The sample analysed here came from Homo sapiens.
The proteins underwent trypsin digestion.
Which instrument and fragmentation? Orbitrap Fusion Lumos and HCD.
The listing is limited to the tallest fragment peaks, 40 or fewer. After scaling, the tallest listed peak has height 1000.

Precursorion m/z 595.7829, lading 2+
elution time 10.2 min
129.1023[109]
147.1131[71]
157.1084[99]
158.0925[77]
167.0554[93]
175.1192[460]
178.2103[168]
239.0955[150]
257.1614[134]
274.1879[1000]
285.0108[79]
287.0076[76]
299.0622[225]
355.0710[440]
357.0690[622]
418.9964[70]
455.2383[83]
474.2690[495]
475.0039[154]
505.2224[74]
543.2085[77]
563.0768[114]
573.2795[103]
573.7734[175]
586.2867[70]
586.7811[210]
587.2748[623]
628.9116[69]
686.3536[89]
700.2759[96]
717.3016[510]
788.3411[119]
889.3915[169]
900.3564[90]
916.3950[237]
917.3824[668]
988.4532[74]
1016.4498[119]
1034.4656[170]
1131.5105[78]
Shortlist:
* RSC[Carbamidomethyl]TPN[Deamidated]AEVR | almost certain, 99%
Molecular formula: C46H79N17O18S; Theoretical neutral mass: 1189.5510 Da; Explained intensity: 62%; Bonds covered: 6 of 9; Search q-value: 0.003; Precursor neutral mass: 1189.551 Da; Order not shown by the fragments: S2-T4, P5-N6
Fragment matches:
y1-H2O	157.1084
y1-NH3	158.0925
y1	175.1192
y2-NH3	257.1614
y2	274.1879
y4	474.2690
b4	505.2224
precursor-H2O 2+	586.7811
precursor-NH3 2+	587.2748
y6	686.3536
b6-NH3	700.2759
b6	717.3016
b7	788.3411
a8	889.3915
b8-NH3	900.3564
b8	917.3824
a9	988.4532
b9	1016.4498
y9	1034.4656